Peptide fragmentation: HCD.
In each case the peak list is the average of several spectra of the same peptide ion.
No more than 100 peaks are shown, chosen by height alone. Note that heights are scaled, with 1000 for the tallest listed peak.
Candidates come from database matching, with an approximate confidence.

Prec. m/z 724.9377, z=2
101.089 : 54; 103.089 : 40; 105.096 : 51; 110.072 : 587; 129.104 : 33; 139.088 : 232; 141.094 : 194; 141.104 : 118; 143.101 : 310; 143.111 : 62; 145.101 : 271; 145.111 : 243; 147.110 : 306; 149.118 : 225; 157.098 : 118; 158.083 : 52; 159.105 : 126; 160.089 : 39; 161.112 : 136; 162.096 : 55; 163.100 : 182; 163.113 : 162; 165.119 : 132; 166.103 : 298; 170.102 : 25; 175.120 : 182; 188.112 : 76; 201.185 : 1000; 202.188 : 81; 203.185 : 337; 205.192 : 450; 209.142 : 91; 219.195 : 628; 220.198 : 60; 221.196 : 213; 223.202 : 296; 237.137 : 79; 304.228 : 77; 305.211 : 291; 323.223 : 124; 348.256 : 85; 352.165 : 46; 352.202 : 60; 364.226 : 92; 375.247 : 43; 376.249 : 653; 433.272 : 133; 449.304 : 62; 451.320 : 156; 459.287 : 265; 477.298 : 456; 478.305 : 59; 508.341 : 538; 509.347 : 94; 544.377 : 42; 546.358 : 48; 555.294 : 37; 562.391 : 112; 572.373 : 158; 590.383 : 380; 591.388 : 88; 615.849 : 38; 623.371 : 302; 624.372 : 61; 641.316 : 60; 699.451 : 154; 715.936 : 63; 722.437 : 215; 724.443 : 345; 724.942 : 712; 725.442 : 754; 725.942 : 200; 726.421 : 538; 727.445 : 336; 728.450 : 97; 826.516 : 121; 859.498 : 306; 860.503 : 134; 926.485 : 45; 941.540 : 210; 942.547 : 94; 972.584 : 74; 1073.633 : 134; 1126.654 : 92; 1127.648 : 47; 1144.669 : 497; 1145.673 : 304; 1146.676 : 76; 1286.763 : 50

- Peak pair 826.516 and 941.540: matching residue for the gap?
  Measured gap 115.024 versus residue mass 115.027: a match to aspartate (D).

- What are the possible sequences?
  [iTRAQ8plex]-ATIHVDGK[iTRAQ8plex]
Certainty: high

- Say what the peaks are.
  - 110.072: imm(H)
- 305.211: whole tag
- 348.256: a(1)+
- 352.165: internal HVD
- 352.202: internal TIH
- 364.226: b(4)++
- 376.249: b(1)+
- 449.304: a(2)+
- 451.320: y(1)+
- 459.287: b(2)-H2O+
- 477.298: b(2)+
- 478.305: b(2)+ iso1
- 508.341: y(2)+
- 509.347: y(2)+ iso1
- 562.391: a(3)+
- 572.373: b(3)-H2O+
- 590.383: b(3)+
- 591.388: b(3)+ iso1
- 623.371: y(3)+
- 624.372: y(3)+ iso1
- 699.451: a(4)+
- 715.936: precursor-H2O++
- 722.437: y(4)+
- 724.942: precursor++
- 725.442: precursor++ iso1
- 725.942: precursor++ iso2
- 727.445: b(4)+
- 728.450: b(4)+ iso1
- 826.516: b(5)+
- 859.498: y(5)+
- 860.503: y(5)+ iso1
- 941.540: b(6)+
- 942.547: b(6)+ iso1
- 972.584: y(6)+
- 1073.633: y(7)+

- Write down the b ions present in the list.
  b1, b2, b3, b4, b5 and b6.

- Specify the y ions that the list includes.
  y1, y2, y3, y4, y5, y6 and y7.

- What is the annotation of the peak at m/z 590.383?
  m/z: 590.383 | Ion: b(3)+ | Description: the first 3 residues (ATI), charge 1+